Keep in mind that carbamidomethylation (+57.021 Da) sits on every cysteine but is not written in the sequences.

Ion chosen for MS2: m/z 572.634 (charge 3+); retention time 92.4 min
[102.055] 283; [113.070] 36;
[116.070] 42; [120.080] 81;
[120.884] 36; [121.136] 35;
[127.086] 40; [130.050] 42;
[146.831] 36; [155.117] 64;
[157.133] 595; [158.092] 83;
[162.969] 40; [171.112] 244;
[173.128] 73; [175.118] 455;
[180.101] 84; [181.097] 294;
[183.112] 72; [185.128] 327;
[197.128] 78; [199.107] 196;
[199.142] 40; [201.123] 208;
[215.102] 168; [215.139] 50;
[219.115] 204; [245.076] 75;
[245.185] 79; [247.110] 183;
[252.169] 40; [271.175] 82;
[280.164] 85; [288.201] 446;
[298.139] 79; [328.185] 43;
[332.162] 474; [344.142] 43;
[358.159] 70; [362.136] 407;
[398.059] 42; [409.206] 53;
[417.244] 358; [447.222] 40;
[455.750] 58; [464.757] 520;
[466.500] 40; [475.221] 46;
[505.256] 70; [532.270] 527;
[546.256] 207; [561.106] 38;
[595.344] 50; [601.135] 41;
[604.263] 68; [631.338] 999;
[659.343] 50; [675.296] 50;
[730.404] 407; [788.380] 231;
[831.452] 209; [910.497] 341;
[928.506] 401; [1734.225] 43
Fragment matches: 631.338 (y5), 157.133 (a2), 532.270 (y4), 464.757 (y8++), 332.162 (b3), 175.118 (y1), 288.201 (y2), 362.136 (internal M(ox)VD), 730.404 (y6), 928.506 (y8), 417.244 (y3), 910.497 (y8-H2O), 185.128 (b2), 181.097 (internal PT-H2O), 102.055 (imm(E)), 171.112 (internal PT-CO), 788.380 (b7), 831.452 (y7), 201.123 (internal TV), 546.256 (b5), 219.115 (internal M(ox)V-CO), 199.107 (internal PT), 247.110 (internal M(ox)V), 215.102 (internal VD), 158.092 (y1-NH3), 271.175 (y2-NH3), 245.076 (internal DE), 173.128 (internal TV-CO), 183.112 (internal TV-H2O), 358.159 (internal DLE), 455.750 (y8-H2O++), 659.343 (b6), 595.344 (b6-CH4SO), 475.221 (internal IM(ox)VD), 344.142 (internal VDE), 328.185 (internal VDL), 199.142 (internal VV)
Possible sequences: {"AIM(ox)VDLEPTVVDEIR": "confident"}
Mods: oxidation on M3; Elemental formula: C74H126N18O26S; Backbone bonds with an ion: 12 of 14; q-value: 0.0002; From protein: Tubulin alpha chain (Bm2748, A0A4E9EU60); Position in protein: 64-78; Taxon: Brugia malayi; Observed mass: 1714.880 Da; Residues the ladder does not order: A1-I2, V4-D5

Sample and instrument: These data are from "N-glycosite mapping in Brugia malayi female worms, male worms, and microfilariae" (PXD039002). The sample originates from Brugia malayi. Recorded for this sample: material: whole worms; time: adult female; treatment: PNGase F deglycosylation in 18O water; extract: total tryptic peptides (no enrichment). Enzymatic digestion was performed using trypsin. For these measurements the instrument was Q Exactive and fragmentation was done by HCD.